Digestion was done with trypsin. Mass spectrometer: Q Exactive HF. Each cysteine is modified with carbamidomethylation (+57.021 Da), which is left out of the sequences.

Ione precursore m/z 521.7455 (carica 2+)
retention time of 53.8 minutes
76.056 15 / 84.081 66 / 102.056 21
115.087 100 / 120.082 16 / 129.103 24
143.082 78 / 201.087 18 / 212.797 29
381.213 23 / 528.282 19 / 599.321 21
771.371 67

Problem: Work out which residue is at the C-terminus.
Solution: It is lysine (K).

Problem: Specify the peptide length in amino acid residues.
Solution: 10 residues in total.

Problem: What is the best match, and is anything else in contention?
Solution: AAEGDAFSFK 99%

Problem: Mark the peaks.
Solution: 381.213 [y3], 528.282 [y4], 599.321 [y5], 771.371 [y7], 143.082 [b2], 129.103 [y1-18], 115.087 [a2], 201.087 [internal AE], 84.081 [immonium K-17], 102.056 [immonium E], 120.082 [immonium F]